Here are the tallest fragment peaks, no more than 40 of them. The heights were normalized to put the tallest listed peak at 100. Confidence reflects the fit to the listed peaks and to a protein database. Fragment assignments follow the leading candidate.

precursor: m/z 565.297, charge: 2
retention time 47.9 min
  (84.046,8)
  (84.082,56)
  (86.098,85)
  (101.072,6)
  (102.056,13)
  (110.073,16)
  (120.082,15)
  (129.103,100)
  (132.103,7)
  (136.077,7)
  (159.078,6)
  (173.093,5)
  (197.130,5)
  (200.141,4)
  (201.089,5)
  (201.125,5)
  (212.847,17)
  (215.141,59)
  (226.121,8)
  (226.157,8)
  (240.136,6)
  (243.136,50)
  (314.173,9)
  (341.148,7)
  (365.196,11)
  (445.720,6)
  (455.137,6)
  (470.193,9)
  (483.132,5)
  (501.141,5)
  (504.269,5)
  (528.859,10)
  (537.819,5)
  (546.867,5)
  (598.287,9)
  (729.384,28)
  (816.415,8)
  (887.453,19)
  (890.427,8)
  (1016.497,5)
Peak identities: y1 = 132.10; y4 = 504.27; y6 = 729.38; y6++ = 365.20; y7 = 816.42; y8 = 887.45; y9 = 1016.50; b2 = 243.14; b3 = 314.17; a2 = 215.14; int(AS) = 159.08; int(EA-CO) = 173.09; int(EA) = 201.09; int(PQ) = 226.12; int(PQD) = 341.15; int(PQDE) = 470.19; int(PQDEK) = 598.29; imm E-H2O = 84.05; imm K-NH3 = 84.08; imm L/I = 86.10; imm Q = 101.07; imm E = 102.06
Peptide: LEASPQDEKL
Probability: 99%
Share of listed intensity explained: 64%
Bonds covered: 6 of 9
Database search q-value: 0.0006
From protein: Tau-tubulin kinase 2 (TTBK2, Q6IQ55)

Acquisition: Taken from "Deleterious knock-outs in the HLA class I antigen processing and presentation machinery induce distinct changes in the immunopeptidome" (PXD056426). Sample species: Homo sapiens. The sample: strain: HAP1; material: cultured cells; extract: HLA class I immunopeptides (W6/32 immunoprecipitation). Enzyme: none (no digestion step). Mass spectrometer: Q Exactive HF. Fragmentation method: HCD.